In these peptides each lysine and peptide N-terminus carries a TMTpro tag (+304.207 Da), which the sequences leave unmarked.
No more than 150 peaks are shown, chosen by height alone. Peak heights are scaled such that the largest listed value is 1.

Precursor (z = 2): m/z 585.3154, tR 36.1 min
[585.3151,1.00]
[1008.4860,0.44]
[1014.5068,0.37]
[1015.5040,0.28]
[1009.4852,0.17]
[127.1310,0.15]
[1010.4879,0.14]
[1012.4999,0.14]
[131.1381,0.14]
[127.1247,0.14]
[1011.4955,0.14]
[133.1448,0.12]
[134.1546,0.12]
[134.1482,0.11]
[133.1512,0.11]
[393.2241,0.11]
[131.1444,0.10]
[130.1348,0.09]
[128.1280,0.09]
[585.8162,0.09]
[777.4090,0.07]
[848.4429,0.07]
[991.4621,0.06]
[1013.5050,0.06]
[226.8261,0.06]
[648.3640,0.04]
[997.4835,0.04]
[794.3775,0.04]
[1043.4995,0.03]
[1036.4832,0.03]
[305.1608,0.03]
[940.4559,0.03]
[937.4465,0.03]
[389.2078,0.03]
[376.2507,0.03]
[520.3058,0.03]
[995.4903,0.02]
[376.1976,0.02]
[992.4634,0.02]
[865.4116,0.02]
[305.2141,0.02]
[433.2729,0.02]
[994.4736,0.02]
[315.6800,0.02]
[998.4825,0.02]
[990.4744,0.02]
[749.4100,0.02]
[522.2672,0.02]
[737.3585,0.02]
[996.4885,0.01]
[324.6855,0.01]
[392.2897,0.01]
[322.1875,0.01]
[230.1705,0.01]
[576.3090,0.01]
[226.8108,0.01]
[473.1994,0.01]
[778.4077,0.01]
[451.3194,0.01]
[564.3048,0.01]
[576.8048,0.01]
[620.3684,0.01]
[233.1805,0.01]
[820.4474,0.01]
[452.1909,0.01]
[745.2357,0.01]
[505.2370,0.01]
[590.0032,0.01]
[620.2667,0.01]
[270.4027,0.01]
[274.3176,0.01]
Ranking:
1) AGSQEAFR (prob. 99%)
Modifications: only the fixed ones
Molecular formula: C44[13C]7H81N13[15N]2O16
Calculated monoisotopic mass: 1168.6161 Da
Precursor mass error: +0.1 ppm
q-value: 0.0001
Organism: Bdellovibrio bacteriovorus
Measured neutral mass: 1168.616 Da
Peak identities: y2 +FR 322.1875; y3 +A 393.2241; y4 +E 522.2672; y6 +SQ 737.3585; y7 +G 794.3775; b1 +A 376.2507; b2 +G 433.2729; b3 +S 520.3058; b4 +Q 648.3640; b5 +E 777.4090; b6 +A 848.4429; y2-NH3 305.1608; y3-NH3 376.1976; y4-NH3 505.2370; a4 620.3684; a5 749.4100; a6 820.4474; precursor-H2O++ 576.3090; precursor++ 585.3151; tag ion 305.2141; reporter ion 127.1247; reporter ion 127.1310; reporter ion 128.1280; reporter ion 130.1348; reporter ion 131.1381; reporter ion 131.1444; reporter ion 133.1448; reporter ion 133.1512; reporter ion 134.1482; reporter ion 134.1546; precursor++ iso1 585.8162; b5 iso1 778.4077

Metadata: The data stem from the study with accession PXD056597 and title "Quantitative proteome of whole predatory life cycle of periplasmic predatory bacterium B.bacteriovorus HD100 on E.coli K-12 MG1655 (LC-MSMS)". The sample was obtained from Bdellovibrio bacteriovorus HD100. The sample: strain: HD100 and K-12 MG1655; material: cell pellet; genotype: wild type; medium: Ca/HEPES buffer. The digest was prepared with trypsin. Source instrument: Orbitrap Fusion Lumos.